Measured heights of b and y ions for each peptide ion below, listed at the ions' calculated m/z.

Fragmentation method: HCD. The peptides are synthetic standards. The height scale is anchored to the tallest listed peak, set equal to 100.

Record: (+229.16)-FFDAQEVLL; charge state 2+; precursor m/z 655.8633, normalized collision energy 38
132.102: 2 y1;
245.186: 20 y2;
377.239: 9 b1;
524.307: 10 b2;
639.334: 73 b3;
710.371: 51 b4;
838.430: 58 b5;
967.472: 100 b6;
1066.541: 13 b7

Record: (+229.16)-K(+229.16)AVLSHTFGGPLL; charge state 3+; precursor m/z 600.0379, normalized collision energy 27
132.102: 4 y1;
245.186: 3 y2;
294.218: 1 b1(2+);
342.239: 28 y3;
379.270: 3 b3(2+);
399.260: 24 y4;
435.812: 3 b4(2+);
456.282: 6 y5;
479.328: 4 b5(2+);
547.858: 30 b6(2+);
598.382: 41 b7(2+);
603.350: 4 y6;
671.916: 23 b8(2+);
700.427: 30 b9(2+);
704.398: 1 y7;
728.937: 100 b10(2+);
777.464: 1 b11(2+);
834.006: 10 b12(2+);
870.618: 1 b4;
957.650: 1 b5

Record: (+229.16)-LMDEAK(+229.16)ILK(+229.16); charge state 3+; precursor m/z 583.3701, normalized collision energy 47
343.254: 67 b1;
376.276: 100 y1;
474.295: 19 b2;
480.355: 3 y4(2+);
489.360: 56 y2;
515.873: 9 y5(2+);
573.833: 24 b6(2+);
580.394: 10 y6(2+);
589.322: 76 b3;
602.444: 32 y3;
630.375: 4 b7(2+);
637.908: 5 y7(2+);
686.917: 4 b8(2+);
703.428: 7 y8(2+);
718.364: 38 b4;
789.401: 20 b5

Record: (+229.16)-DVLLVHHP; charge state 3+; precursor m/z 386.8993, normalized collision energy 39
116.071: 14 y1;
195.598: 1 y3(2+);
245.132: 1 y4(2+);
253.130: 18 y2;
345.197: 100 b1;
390.188: 5 y3;
444.266: 84 b2;
489.257: 3 y4;
557.350: 41 b3;
602.341: 1 y5;
670.434: 12 b4;
769.502: 3 b5

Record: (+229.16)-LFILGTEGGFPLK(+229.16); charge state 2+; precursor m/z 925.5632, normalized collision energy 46
343.254: 100 b1;
376.276: 41 y1;
489.360: 9 y2;
490.323: 97 b2;
586.413: 41 y3;
603.407: 36 b3;
716.491: 11 b4;
733.481: 3 y4;
773.512: 8 b5;
790.502: 2 y5;
847.524: 3 y6;
874.560: 3 b6;
976.567: 1 y7;
1003.603: 2 b7;
1060.624: 2 b8;
1117.646: 3 b9;
1134.636: 1 y9

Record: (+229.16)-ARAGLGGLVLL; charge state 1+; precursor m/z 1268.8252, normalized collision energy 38
301.207: 76 b1;
457.308: 100 b2;
528.346: 17 b3;
585.367: 12 b4;
698.451: 15 b5;
755.473: 41 b6;
812.494: 27 b7;
925.578: 15 b8;
968.625: 12 y10;
1024.646: 24 b9;
1137.731: 32 b10

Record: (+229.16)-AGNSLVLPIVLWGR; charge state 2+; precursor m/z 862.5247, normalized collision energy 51
175.119: 38 y1;
232.140: 13 y2;
301.207: 31 b1;
358.229: 21 b2;
418.220: 9 y3;
472.272: 47 b3;
531.304: 57 y4;
559.304: 100 b4;
630.372: 3 y5;
672.388: 85 b5;
743.456: 14 y6;
771.456: 50 b6;
840.509: 5 y7;
884.540: 14 b7;
953.593: 2 y8

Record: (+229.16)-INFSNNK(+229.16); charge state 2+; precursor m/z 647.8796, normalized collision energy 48
343.254: 98 b1;
376.276: 53 y1;
457.297: 100 b2;
490.319: 29 y2;
604.366: 39 b3;
691.398: 39 b4;
805.441: 10 b5;
838.462: 10 y5;
919.484: 5 b6;
952.505: 13 y6